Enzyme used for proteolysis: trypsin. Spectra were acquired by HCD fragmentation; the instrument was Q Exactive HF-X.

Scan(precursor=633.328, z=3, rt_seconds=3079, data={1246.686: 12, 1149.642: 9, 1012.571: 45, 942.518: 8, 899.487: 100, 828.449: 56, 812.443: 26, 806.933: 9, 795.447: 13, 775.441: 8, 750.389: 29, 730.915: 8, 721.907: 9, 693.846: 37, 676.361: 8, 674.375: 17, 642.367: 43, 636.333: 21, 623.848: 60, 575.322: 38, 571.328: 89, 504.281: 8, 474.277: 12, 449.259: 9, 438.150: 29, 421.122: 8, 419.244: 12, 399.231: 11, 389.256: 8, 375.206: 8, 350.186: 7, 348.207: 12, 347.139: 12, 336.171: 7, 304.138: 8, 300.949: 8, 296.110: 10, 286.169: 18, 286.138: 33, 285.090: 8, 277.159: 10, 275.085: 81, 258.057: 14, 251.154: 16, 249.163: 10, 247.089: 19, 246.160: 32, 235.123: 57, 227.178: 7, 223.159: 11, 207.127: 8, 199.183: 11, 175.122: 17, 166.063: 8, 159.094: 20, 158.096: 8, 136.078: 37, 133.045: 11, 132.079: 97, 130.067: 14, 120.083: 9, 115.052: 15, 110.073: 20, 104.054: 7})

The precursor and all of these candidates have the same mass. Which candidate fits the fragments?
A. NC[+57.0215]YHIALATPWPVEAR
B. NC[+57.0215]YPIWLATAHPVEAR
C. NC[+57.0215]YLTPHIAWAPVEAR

Choose C, NC[+57.0215]YLTPHIAWAPVEAR.

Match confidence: very strong, 99%
Peak identities:
* 110.07 = imm. H
* 133.05 = imm. C(cam)
* 136.08 = imm. Y
* 158.10 = y1-NH3
* 159.09 = imm. W
* 175.12 = y1
* 207.13 = PH-CO internal
* 223.16 = HI-CO internal
* 235.12 = PH internal
* 246.16 = y2
* 247.09 = a2
* 251.15 = HI internal
* 258.06 = b2-NH3
* 275.09 = b2
* 277.16 = y5-H2O++
* 286.17 = y5++
* 336.17 = TPH internal
* 348.21 = PHI internal
* 375.21 = y3
* 419.24 = PHIA internal
* 421.12 = b3-NH3
* 438.15 = b3
* 449.26 = LTPH internal
* 474.28 = y4
* 571.33 = y5
* 575.32 = y10++
* 623.85 = y11++
* 642.37 = y6
* 674.38 = y12++
* 721.91 = y13-H2O++
* 730.92 = y13++
* 812.44 = y14++
* 828.45 = y7
* 899.49 = y8
* 1012.57 = y9
* 1149.64 = y10
* 1246.69 = y11
Likely interfering peptide: GDILIDGGNTFYKDTIR, charge 3, m/z 633.34; its peaks: y3 389.26, b4 399.23, y4 504.28, y6 795.45, y7 942.52